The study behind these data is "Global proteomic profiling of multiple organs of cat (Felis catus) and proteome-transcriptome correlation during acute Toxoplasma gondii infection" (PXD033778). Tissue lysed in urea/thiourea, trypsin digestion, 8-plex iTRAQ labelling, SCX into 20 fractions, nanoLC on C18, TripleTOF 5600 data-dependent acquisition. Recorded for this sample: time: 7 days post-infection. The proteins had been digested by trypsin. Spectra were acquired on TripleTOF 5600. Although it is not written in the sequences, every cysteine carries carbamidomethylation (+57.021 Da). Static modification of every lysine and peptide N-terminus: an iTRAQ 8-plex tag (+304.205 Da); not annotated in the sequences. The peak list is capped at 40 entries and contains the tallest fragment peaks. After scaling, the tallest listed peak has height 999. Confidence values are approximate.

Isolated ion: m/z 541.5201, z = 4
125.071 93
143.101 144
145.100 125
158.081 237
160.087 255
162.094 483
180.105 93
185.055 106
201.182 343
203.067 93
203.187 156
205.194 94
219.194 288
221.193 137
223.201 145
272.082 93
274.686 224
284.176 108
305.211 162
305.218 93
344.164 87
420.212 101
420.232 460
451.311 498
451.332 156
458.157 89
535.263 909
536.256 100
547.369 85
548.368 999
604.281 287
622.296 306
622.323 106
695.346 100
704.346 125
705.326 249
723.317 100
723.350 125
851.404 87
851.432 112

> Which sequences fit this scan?
DDSTQGSDSSLM[Oxidation]APK (firm)

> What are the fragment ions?
185.055: internal DS-H2O; 203.067: internal DS; 274.686: y2^2; 305.211: tag ion; 420.232: b1; 451.311: y1; 535.263: b2; 548.368: y2; 604.281: b3-H2O; 622.296: b3; 695.346: a4; 705.326: b4-H2O; 723.350: b4; 851.404: b5